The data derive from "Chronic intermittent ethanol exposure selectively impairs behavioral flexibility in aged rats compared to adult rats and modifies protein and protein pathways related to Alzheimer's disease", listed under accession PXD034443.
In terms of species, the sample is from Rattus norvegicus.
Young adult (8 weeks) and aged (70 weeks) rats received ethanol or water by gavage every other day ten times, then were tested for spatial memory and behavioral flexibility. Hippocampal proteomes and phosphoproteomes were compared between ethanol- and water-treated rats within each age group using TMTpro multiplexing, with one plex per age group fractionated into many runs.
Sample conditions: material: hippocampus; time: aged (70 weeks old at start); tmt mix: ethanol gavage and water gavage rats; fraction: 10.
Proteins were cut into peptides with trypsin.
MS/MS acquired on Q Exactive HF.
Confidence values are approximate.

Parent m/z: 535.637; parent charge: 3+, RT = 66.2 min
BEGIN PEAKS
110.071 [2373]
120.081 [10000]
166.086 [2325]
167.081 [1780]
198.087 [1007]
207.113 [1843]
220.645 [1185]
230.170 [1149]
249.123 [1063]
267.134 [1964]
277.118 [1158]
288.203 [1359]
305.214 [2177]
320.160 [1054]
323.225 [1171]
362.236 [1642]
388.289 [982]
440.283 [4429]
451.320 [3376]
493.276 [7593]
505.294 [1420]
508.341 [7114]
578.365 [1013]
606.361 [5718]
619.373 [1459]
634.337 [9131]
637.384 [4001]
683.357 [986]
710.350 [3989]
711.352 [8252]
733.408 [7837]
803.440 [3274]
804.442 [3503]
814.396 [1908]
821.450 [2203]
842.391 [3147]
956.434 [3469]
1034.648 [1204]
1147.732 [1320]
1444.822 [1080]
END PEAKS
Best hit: [TMTpro]-GMLQSFEGK[TMTpro] - almost certain, 99%
Modified residues: a TMTpro tag on the N-terminus and a TMTpro tag on K9; Formula: C59[13C]14H119N13[15N]4O20S; Calculated mass: 1603.8889 Da; Matched intensity: 41%; Bonds covered: 7 of 8; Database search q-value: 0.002; Organism: Rattus norvegicus; Observed mass: 1603.889 Da; Termini: one end was not made by the enzyme
Labelled peaks: 120.081 -> imm(F); 305.214 -> cleaved tag; 362.236 -> b1; 451.320 -> y1; 493.276 -> b2; 508.341 -> y2; 578.365 -> a3; 606.361 -> b3; 619.373 -> y3-18; 637.384 -> y3; 803.440 -> b5-18; 821.450 -> b5